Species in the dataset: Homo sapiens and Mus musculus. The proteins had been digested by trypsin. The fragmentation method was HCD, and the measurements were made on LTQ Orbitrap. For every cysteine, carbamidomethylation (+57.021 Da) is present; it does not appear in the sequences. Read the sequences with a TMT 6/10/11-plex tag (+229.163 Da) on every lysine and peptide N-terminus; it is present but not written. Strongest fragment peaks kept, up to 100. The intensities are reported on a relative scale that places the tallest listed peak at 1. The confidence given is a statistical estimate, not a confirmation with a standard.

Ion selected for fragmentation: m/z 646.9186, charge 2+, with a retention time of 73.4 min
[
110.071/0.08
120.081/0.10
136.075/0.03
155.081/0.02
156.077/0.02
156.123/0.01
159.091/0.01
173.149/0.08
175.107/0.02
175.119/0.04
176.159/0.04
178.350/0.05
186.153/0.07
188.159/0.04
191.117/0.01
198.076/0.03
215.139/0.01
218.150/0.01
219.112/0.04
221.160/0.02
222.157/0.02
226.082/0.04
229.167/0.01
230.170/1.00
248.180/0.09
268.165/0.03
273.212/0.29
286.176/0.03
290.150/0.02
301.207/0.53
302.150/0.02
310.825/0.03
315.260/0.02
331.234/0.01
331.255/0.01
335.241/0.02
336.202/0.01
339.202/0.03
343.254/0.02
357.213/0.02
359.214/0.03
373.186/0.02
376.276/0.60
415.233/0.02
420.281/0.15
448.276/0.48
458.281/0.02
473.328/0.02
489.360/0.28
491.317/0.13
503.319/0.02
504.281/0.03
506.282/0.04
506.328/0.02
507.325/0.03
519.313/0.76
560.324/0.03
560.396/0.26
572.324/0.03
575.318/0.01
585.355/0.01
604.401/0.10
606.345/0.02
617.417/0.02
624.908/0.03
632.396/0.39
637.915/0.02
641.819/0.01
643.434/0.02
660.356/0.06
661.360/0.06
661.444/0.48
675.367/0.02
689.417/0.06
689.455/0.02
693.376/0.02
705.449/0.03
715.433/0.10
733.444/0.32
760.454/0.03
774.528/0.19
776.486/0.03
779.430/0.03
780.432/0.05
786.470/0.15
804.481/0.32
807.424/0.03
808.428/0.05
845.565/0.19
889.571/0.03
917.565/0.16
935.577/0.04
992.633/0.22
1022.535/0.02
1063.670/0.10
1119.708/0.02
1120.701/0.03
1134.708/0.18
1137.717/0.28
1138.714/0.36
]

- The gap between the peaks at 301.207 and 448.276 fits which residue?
  Here the gap is 147.069, a match for phenylalanine (F) with its residue mass of 147.068.

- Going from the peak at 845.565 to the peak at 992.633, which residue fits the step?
  The peaks are 147.068 apart, matching phenylalanine (F) with residue mass 147.068.

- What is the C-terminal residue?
  Lysine [K].

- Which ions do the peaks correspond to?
  imm F (120.081), FA-CO internal (191.117), IT internal (215.139), FA internal (219.112), cleaved tag (230.170), AIT-H2O internal (268.165), a(1) (273.212), AIT internal (286.176), b(1) (301.207), AITA internal (357.213), y(1) (376.276), a(2) (420.281), b(2) (448.276), y(2) (489.360), a(3) (491.317), b(3) (519.313), y(3) (560.396), a(4) (604.401), b(4) (632.396), precursor-H2O++ (637.915), y(4)-H2O (643.434), y(4) (661.444), a(5) (705.449), b(5)-H2O (715.433), b(5) (733.444), y(5) (774.528), a(6) (776.486), b(6)-H2O (786.470), b(6) (804.481), y(6) (845.565), a(7) (889.571), b(7) (917.565), y(7) (992.633)

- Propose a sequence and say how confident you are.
    AFAITAIK: 0.99

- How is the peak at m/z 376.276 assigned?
  The ion y(1) gives the peak at m/z 376.276; it corresponds to the last residue (K), charge 1+.

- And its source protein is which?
  Small ribosomal subunit protein uS13 (RPS18, P62269, Homo sapiens), residues 27 to 34 (other genes whose proteins hold it: 2).